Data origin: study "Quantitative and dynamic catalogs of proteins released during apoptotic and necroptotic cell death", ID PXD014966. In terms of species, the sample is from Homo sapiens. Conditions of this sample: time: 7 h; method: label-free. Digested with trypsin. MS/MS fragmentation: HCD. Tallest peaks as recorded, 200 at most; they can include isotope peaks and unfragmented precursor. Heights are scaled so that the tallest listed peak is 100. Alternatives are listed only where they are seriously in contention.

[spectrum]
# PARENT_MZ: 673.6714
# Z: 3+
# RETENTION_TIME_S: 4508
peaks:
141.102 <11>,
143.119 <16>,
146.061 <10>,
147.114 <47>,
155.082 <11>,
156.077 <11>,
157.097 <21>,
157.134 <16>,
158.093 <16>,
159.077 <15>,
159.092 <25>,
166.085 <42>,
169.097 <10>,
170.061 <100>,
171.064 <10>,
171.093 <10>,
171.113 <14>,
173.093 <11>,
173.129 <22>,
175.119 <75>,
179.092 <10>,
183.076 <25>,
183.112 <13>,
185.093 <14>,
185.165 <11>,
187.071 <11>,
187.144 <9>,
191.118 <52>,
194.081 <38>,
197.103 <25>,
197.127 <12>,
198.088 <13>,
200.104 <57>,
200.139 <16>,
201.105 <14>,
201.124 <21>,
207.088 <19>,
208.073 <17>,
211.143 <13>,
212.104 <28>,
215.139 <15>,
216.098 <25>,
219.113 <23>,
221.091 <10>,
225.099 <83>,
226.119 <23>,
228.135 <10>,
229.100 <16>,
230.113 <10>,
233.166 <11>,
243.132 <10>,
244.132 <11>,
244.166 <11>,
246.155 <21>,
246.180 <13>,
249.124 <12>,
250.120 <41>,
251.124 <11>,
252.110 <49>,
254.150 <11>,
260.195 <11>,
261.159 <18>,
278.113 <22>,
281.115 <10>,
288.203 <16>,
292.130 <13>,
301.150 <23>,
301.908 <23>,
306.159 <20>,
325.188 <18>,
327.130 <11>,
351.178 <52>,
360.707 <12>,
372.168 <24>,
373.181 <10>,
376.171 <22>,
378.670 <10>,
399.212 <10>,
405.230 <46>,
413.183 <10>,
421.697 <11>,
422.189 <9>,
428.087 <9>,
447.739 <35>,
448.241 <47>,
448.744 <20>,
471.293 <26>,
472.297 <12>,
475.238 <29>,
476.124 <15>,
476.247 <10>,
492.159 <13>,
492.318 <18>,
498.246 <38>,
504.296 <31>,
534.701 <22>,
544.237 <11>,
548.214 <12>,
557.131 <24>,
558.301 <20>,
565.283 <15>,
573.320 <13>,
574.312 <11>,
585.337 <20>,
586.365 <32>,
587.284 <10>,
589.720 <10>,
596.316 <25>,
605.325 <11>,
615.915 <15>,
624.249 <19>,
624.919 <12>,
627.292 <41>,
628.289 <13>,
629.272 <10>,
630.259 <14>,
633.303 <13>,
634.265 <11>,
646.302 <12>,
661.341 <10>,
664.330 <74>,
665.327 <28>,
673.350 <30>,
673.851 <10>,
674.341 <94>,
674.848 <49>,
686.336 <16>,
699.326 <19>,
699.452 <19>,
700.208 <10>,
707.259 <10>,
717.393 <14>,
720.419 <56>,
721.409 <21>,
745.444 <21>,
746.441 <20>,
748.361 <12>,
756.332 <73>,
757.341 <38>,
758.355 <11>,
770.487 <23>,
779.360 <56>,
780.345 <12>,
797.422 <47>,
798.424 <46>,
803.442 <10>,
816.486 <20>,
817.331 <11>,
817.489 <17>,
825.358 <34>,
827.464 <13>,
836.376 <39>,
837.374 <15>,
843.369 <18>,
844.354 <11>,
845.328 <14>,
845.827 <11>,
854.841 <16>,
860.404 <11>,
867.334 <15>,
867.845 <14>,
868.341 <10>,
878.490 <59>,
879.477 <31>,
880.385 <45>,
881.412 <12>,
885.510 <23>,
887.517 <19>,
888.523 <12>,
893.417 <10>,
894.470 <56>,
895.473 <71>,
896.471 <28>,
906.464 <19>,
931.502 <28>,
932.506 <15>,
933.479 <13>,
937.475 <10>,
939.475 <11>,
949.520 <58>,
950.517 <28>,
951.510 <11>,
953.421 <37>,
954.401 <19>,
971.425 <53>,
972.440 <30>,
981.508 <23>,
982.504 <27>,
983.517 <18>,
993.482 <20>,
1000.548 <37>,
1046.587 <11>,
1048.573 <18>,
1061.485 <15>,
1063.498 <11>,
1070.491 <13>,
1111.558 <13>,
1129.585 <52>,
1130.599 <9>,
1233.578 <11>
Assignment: (cam)-GHVFEESQVAGTPMFVVK
Estimated confidence: high, 85%
Alternatives: GH(cam)VFEESQVAGTPMFVVK (very low, 5%)
The peaks do not settle the modification site.
PTMs: carbamidomethylation on the N-terminus | Elemental formula: C91H139N23O27S | Theoretical neutral mass: 2017.9931 Da | Precursor mass error: -0.4 ppm | Backbone bonds with an ion: 14 of 17 | Neutral mass: 2017.992 Da | Residues the ladder does not order: G1-H2, G11-T12, P13-M14
Identified fragments under the best match:
m/z 756.332: b6+
m/z 878.490: y8+
m/z 949.520: y9+
m/z 720.419: y6+
m/z 971.425: b8+
m/z 351.178: b3+
m/z 252.110: b2+
m/z 147.114: y1+
m/z 627.292: b5+
m/z 757.341: b6+ iso1
m/z 498.246: b4+
m/z 953.421: b8-H2O+
m/z 825.358: b7-H2O+
m/z 475.238: int PMFV
m/z 931.502: y9-H2O+
m/z 950.517: y9+ iso1
m/z 212.104: int AGT-H2O
m/z 376.171: int PMF
m/z 173.129: y3++
m/z 954.401: b8-NH3+
m/z 492.318: y4+
m/z 843.369: b7+
m/z 932.506: y9-H2O+ iso1
m/z 1070.491: b9+
m/z 246.180: y2+
m/z 360.707: y6++
m/z 378.670: b6++
m/z 413.183: b7-H2O++
m/z 228.135: int VAG
m/z 803.442: y7-H2O+
m/z 230.113: int AGT
m/z 422.189: b7++